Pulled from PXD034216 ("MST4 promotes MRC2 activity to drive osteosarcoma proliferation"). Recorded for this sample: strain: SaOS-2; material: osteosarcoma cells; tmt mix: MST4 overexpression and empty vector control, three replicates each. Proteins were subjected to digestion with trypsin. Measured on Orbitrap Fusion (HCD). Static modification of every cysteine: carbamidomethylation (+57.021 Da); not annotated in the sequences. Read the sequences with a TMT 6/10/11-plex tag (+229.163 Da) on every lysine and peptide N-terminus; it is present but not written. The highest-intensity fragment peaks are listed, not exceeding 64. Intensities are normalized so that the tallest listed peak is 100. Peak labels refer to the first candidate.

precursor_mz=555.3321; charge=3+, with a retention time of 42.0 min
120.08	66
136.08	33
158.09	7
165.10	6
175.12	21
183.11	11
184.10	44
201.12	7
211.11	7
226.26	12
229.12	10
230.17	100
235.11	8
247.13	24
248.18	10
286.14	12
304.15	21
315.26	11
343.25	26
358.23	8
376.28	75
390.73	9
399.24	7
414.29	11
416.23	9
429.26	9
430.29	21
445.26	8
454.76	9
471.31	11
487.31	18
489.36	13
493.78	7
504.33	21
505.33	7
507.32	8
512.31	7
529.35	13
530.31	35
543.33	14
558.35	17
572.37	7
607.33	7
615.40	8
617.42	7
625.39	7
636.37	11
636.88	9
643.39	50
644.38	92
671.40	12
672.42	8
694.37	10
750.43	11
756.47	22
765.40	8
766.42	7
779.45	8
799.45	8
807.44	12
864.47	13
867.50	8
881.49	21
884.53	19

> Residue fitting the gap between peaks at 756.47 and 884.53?
The spacing of 128.06 matches glutamine (Q), whose residue mass is 128.06.

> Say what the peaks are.
y1-NH3+ (158.09); y1+ (175.12); tag ion (230.17); b1+ (358.23); b5++ (390.73); b2+ (429.26); b6++ (454.76); y4+ (529.35); b3+ (530.31); a4+ (615.40); b4-H2O+ (625.39); b4+ (643.39); y6+ (756.47); y7-NH3+ (867.50); y7+ (884.53)

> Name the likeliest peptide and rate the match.
QATLHQLNQILR (0.98)

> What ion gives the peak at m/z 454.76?
m/z 454.76 is due to b6++, that is, the first 6 residues (QATLHQ), charge 2+.

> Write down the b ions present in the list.
b1, b2, b3, b4, b5 and b6.

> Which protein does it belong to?
Mediator of RNA polymerase II transcription subunit 14 (MED14, O60244), residues 189 to 200.